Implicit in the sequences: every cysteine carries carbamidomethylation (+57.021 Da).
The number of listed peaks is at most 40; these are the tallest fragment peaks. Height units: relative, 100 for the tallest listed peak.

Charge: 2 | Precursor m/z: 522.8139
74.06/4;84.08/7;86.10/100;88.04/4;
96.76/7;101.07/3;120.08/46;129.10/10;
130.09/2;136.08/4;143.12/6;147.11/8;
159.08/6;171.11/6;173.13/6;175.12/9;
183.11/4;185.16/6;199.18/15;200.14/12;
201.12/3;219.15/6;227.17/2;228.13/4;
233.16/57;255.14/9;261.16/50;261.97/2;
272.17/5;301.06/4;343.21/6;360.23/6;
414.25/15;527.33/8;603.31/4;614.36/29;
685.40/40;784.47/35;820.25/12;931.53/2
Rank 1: LFVASLAAPR (confidence 0.99)
Calculated monoisotopic mass: 1043.6128 Da
Error: +0.5 ppm
Explained intensity: 80%
Bond coverage: 9 of 9
Neutral mass: 1043.613 Da
Order taken from the database: none
Identified fragments: immonium L/I (86.10); a(2) (233.16); b(2) (261.16); immonium F (120.08); y(7) (685.40); y(8) (784.47); y(6) (614.36); y(4) (414.25); y(1) (175.12); y(2)-NH3 (255.14); y(5) (527.33); int(VA) (171.11); int(SL-CO) (173.13); y(3) (343.21); int(AS) (159.08); b(3) (360.23); int(VA-CO) (143.12); y(2) (272.17); int(SL-H2O) (183.11); int(SL) (201.12); y(9) (931.53)

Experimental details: The sample under study is from Trichoplax sp. H2. Sample details: material: whole animals. Protein digestion was performed with trypsin. MS2 spectra: HCD, acquired on Q Exactive.